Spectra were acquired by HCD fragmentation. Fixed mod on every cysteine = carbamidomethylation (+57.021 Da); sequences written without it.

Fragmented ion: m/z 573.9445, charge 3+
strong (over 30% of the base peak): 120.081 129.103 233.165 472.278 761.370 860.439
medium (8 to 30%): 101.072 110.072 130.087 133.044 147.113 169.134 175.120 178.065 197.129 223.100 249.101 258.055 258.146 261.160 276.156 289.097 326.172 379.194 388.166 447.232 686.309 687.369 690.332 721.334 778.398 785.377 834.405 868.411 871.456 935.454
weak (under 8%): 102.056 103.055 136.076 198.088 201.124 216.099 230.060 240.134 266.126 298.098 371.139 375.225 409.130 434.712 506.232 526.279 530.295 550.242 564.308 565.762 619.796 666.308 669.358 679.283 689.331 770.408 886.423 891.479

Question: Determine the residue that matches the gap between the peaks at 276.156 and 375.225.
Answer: Here the gap is 99.069, a match for valine (V) with its residue mass of 99.068.

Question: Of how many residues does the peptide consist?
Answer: It contains 14 residues.

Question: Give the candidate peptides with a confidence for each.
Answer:
- FLQHCVTM[Oxidation]NTPVEK, firm

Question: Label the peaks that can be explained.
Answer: 120.08 = Imm-F, 472.28 = y4, 233.17 = a2, 129.10 = y1-H2O, 687.37 = y6, 147.11 = y1, 258.15 = y2-H2O, 276.16 = y2, 110.07 = Imm-H, 130.09 = y1-NH3, 326.17 = int PVE, 686.31 = b5, 133.04 = Imm-C(cam), 169.13 = int PV-CO, 197.13 = int PV, 101.07 = Imm-Q, 785.38 = b6, 834.41 = y7, 935.45 = y8, 721.33 = y12-H2O^2+, 871.46 = y8-CH4SO, 261.16 = b2, 868.41 = b7-H2O, 102.06 = Imm-E, 770.41 = y7-CH4SO, 375.23 = y3, 666.31 = y11^2+, 216.10 = int NT, 669.36 = y6-H2O, 434.71 = b7-H2O^2+, 198.09 = int NT-H2O, 298.10 = int HC, 266.13 = int QH, 201.12 = int VT, 886.42 = b7, 526.28 = b4

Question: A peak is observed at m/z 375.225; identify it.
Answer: m/z 375.225 is assigned as y3, that is, the last 3 residues (VEK), charge 1+.

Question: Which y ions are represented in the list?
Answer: y1, y2, y3, y4, y6, y7, y8 and y11.

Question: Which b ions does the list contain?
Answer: b2, b4, b5, b6 and b7.

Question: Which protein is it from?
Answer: Leucine-rich PPR motif-containing protein, mitochondrial (LRPPRC, P42704), residues 376 to 389.